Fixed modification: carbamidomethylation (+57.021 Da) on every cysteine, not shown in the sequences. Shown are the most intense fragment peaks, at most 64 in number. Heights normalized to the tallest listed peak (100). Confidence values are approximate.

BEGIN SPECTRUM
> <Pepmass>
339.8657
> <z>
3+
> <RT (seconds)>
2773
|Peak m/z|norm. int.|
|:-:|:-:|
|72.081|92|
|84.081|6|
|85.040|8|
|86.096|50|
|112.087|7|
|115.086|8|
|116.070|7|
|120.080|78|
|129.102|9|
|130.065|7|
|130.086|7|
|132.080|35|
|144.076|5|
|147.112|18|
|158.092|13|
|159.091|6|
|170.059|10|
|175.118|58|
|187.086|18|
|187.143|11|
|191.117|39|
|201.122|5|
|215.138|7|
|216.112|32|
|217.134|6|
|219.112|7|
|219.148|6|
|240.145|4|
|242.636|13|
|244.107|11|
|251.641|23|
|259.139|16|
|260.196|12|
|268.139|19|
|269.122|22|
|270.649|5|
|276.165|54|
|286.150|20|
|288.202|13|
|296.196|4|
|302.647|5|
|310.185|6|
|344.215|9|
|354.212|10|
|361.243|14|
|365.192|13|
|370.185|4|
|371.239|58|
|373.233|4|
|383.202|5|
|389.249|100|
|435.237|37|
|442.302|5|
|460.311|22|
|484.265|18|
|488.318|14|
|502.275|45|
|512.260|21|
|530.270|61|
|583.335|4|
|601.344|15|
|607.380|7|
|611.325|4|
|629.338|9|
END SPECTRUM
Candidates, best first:
  ERPFVLTR | 0.99
Chemical formula: C46H76N14O12; Intensity explained: 63%; Cleavages seen: 6 of 7; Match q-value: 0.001; Source protein: Glucosidase II subunit alpha (MEDL_10364, A0A8S3QER1); Stretches of unproven order: E1-R2
Annotation: 175.118 y1; 276.165 y2; 389.249 y3; 488.318 y4; 286.150 b2; 383.202 b3; 530.270 b4; 629.338 b5; 158.092 y1-NH3; 259.139 y2-NH3; 371.239 y3-H2O; 268.139 b2-H2O; 269.122 b2-NH3; 365.192 b3-H2O; 512.260 b4-H2O; 611.325 b5-H2O; 502.275 a4; 601.344 a5; 187.143 internal-LT-CO; 215.138 internal-LT; 72.081 imm V; 86.096 imm L/I; 112.087 imm R-NH3; 120.080 imm F

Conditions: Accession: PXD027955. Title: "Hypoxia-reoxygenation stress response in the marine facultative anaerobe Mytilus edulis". The sample was prepared from Mytilus edulis. The sample: material: digestive gland mitochondria; extract: phosphoprotein enrichment; treatment: normoxic control. The enzyme used for digestion was trypsin. MS instrument: Q Exactive.